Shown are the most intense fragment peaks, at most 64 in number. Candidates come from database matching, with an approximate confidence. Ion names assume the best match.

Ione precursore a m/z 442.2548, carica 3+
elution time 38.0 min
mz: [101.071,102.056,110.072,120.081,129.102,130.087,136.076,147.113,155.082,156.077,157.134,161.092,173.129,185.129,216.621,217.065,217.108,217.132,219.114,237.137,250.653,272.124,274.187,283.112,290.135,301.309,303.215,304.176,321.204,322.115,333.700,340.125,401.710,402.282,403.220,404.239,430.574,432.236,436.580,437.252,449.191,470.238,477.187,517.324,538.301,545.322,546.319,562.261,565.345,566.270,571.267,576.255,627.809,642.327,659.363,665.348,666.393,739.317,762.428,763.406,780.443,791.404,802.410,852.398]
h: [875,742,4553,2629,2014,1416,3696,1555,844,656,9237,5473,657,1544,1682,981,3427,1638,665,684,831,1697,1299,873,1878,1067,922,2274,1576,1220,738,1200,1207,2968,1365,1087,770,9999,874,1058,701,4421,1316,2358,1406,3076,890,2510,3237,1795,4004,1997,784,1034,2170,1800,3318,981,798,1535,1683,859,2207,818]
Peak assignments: 147.113 [y1 +K] | 303.215 [y2 +R] | 402.282 [y3 +V] | 565.345 [y4 +Y] | 666.393 [y5 +T] | 333.700 [y5++] | 780.443 [y6 +N] | 304.176 [b2 +RF] | 432.236 [b3 +Q] | 216.621 [b3++] | 545.322 [b4 +I] | 659.363 [b5 +N] | 129.102 [y1-H2O] | 130.087 [y1-NH3] | 762.428 [y6-H2O] | 763.406 [y6-NH3] | 404.239 [a3] | 517.324 [a4] | 436.580 [precursor-NH3+++] | 101.071 [immonium Q] | 120.081 [immonium F] | 136.076 [immonium Y]
Match: RFQINTYVRK
Probability correct: 99%
Precursor mass error: +1.1 ppm | Explained intensity: 41% | Backbone bonds with an ion: 8 of 9 | Protein: Lysosome membrane protein 2 (Scarb2, O35114) | Protein positions: 382-391 | Neutral mass: 1323.743 Da | Stretches of unproven order: R1-F2

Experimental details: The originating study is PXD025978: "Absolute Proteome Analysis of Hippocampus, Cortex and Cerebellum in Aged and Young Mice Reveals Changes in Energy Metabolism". Derived from Mus musculus. The sample: strain: C57BL/10J; extract: SDS lysate, MED FASP LysC and trypsin digest. The proteins had been digested by trypsin. Acquired on Q Exactive HF with HCD.